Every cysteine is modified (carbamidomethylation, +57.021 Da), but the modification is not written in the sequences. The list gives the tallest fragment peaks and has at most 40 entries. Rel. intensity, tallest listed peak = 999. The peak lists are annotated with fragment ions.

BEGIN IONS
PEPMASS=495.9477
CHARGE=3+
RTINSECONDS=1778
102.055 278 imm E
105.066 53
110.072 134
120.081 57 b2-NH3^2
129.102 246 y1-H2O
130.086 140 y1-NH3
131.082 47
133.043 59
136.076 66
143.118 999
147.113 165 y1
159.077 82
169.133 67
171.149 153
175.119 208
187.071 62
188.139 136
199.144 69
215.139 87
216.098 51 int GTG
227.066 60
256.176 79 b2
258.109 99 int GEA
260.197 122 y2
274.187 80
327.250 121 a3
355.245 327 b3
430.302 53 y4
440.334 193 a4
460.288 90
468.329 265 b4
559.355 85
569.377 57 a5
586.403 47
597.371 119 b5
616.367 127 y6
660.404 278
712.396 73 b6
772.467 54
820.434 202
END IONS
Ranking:
* RVVIEDGTGEAVLK, probability 0.99
Modifications: none | Formula: C64H112N18O22 | Precursor error: +0.9 ppm | Source protein: Complement C3 (C3, A0A9L0RG95) | Location: 363-376 | Taxon: Equus caballus | Stretches of unproven order: R1-V2, G7-T8, G9-E10, A11-V12

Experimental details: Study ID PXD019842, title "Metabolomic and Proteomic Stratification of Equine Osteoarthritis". The sample originates from Equus caballus. Recorded for this sample: material: synovial fluid; extract: native (no depletion). For digestion, trypsin was used. The measurements were made on Q Exactive.